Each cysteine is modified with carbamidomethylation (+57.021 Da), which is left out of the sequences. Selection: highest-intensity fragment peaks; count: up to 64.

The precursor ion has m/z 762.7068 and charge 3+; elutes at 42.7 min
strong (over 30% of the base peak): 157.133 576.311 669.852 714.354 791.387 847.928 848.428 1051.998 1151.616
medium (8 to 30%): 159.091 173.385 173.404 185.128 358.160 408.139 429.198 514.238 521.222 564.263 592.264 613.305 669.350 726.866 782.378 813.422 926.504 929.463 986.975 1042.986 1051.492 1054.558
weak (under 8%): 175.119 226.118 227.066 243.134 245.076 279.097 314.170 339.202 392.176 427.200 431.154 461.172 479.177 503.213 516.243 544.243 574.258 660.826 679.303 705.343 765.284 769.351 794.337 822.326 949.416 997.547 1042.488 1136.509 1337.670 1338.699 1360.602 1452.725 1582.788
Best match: ALEDYLEDWPGALVTVSHDR [0.99]
Mods: none
Calculated monoisotopic mass: 2285.0964 Da
Mass error: +0.9 ppm
Matched intensity: 90%
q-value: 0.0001
Protein match: Putative ABC transporter ATP-binding protein YjjK (yjjK, A0A0D8FV61)
Position in protein: 431-450
Precursor neutral mass: 2285.099 Da
Residues whose order the peaks leave open: A1-L2, H18-D19
Peaks accounted for: 157.133 a2 | 159.091 imm W | 175.119 y1 | 185.128 b2 | 226.118 internal PGA | 227.066 internal ED-H2O | 243.134 internal LE | 245.076 internal ED | 279.097 internal DY | 314.170 b3 | 339.202 internal PGAL | 358.160 internal LED | 408.139 internal EDY | 427.200 y3 | 429.198 b4 | 431.154 internal EDW | 514.238 y4 | 521.222 internal LEDY | 544.243 internal LEDW | 564.263 a5 | 574.258 b5-H2O | 576.311 y11^2 | 592.264 b5 | 613.305 y5 | 669.350 y12^2 | 669.852 y12^2 M+1 | 705.343 b6 | 714.354 y6 | 726.866 y13^2 | 782.378 y14-H2O^2 | 791.387 y14^2 | 813.422 y7 | 847.928 y15^2 | 848.428 y15^2 M+1 | 926.504 y8 | 929.463 y16^2 | 949.416 b8 | 986.975 y17^2 | 997.547 y9 | 1042.488 y18-H2O^2 | 1042.986 y18-NH3^2 | 1051.492 y18^2 | 1051.998 y18^2 M+1 | 1054.558 y10 | 1151.616 y11 | 1360.602 b12 | 1452.725 y13

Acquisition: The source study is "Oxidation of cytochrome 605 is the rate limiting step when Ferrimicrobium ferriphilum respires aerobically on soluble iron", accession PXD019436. The sample originates from Ferrimicrobium acidiphilum DSM 19497. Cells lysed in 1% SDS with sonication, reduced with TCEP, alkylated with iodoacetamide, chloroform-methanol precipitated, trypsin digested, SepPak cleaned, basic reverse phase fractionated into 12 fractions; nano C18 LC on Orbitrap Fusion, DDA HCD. Recorded for this sample: run type: fraction series; strain: DSM 19497; material: cells; fraction: basic reverse phase fraction 11. Protein digestion was performed with trypsin. These are HCD spectra acquired on Orbitrap Fusion.